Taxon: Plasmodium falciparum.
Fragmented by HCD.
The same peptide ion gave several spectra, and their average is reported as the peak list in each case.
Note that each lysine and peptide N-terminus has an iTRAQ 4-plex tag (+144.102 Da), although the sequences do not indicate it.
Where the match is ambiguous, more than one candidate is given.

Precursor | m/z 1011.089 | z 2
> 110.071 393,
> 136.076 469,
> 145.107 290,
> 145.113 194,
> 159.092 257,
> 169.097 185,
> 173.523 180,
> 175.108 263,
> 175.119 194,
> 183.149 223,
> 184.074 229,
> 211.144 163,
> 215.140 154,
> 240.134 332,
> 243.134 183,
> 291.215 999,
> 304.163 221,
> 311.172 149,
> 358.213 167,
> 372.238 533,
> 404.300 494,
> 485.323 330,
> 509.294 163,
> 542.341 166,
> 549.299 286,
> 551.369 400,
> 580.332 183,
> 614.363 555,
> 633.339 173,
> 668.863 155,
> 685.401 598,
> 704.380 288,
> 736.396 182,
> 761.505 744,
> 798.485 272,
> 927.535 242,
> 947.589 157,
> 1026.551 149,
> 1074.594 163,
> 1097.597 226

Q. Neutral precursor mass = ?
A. Computed: 2020.163 Da. Method: (m/z − 1.00728) × 2.

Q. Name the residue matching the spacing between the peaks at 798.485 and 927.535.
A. Gap of 129.050 observed, consistent with residue mass 129.043 for glutamate (E).

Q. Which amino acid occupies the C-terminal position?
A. K (lysine).

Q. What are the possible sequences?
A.
1. VQLEALEFWPIFIK | 99%

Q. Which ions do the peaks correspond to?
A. 291.22 is y1 +K, 404.30 is y2 +I, 551.37 is y3 +F, 761.51 is y5 +PI, 947.59 is y6 +W, 372.24 is b2 +VQ, 485.32 is b3 +L, 614.36 is b4 +E, 685.40 is b5 +A, 798.49 is b6 +L, 927.54 is b7 +E, 1074.59 is b8 +F, 183.15 is PI-28 internal, 211.14 is PI internal, 215.14 is LE-28 internal, 243.13 is LE internal, 358.21 is PIF internal, 159.09 is imm(W), 145.11 is cleaved tag

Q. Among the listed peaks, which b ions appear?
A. b2, b3, b4, b5, b6, b7 and b8.